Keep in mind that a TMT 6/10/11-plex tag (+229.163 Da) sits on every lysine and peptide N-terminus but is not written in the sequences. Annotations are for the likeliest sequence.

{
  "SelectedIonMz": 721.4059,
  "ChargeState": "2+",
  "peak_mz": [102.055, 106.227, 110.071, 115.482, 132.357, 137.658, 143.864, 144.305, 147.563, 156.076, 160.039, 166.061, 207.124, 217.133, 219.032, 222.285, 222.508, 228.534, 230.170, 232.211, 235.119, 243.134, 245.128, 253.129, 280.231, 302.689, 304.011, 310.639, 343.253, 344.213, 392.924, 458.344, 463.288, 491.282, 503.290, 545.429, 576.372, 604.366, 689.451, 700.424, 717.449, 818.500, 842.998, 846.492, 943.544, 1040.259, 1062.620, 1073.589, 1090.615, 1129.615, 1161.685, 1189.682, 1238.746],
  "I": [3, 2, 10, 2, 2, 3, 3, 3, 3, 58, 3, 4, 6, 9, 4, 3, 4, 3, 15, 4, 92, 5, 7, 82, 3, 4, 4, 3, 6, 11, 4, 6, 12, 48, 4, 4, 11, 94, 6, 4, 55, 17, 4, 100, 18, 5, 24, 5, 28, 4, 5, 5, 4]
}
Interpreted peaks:
- 846.492: b5+
- 604.366: b3+
- 235.119: y2-H2O+
- 253.129: y2+
- 156.076: y1+
- 717.449: b4+
- 491.282: b2+
- 1090.615: b7+
- 1062.620: a7+
- 943.544: b6+
- 818.500: a5+
- 230.170: whole tag
- 463.288: a2+
- 576.372: a3+
- 344.213: b1+
- 110.071: Imm-H
- 217.133: int. PF-CO
- 245.128: int. PF
- 689.451: a4+
- 1189.682: b8+
- 243.134: int. IE
- 1073.589: b7-NH3+
- 1161.685: a8+
- 700.424: b4-NH3+
- 503.290: int. FLIE
- 102.055: Imm-E
Best match: NFLIEPFVPH (0.99)
Monoisotopic mass: 1440.7968 Da | Backbone bonds with an ion: 9 of 9 | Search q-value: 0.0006 | Specificity: one end was not made by the enzyme | Order not fixed by the main ion series: none

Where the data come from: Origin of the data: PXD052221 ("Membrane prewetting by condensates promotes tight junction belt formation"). The material is from Canis lupus familiaris. Experimental condition: strain: MDCK-II. Digestion enzyme: trypsin. Data acquired on Orbitrap Fusion Lumos.